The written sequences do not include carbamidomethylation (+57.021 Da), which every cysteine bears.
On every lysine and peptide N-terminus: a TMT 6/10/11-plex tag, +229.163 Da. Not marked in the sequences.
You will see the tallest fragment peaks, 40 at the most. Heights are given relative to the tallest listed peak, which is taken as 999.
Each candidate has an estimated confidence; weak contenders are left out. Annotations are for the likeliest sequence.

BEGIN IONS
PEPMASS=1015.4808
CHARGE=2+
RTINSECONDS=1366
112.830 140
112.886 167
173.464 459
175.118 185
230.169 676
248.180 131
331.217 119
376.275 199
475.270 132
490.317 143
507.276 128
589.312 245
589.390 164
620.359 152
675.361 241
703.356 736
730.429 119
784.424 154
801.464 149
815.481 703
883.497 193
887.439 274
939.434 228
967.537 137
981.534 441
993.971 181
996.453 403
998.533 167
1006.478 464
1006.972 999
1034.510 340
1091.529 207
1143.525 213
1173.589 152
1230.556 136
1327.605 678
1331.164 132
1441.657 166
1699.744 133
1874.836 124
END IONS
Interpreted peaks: y1 = 175.118; tag ion = 230.169; b1 = 331.217; b3 = 475.270; b4 = 589.312; a5 = 675.361; b5 = 703.356; b7 = 887.439; y8 = 939.434; y9 = 996.453; prec-H2O^2 = 1006.478; prec-NH3^2 = 1006.972; b8 = 1034.510; b9 = 1091.529; y10 = 1143.525; y11 = 1230.556; y12 = 1327.605; y13 = 1441.657; y16 = 1699.744
Candidate sequences: {"TGSNNPSFGPTSMFNSR": "high"}
Modifications: only the fixed ones | Formula: C83[13C]4H133N24[15N]O29S | Mass error: -2.7 ppm | Share of listed intensity explained: 60% | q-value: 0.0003 | Neutral mass: 2028.947 Da | Residues the ladder does not order: G2-S3, P10-S16

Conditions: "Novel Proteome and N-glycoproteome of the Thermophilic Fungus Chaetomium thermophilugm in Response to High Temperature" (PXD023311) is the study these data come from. Sample: Thermochaetoides thermophila. Conditions of this sample: strain: CGMCC 3.17990; material: mycelium; medium: CCM medium; time: 3 days growth; temperature: 30, 50 and 55 °C mixed in one TMT set; fraction: 7. Digestion of the proteins employed trypsin. MS2 spectra: HCD, acquired on Q Exactive Plus.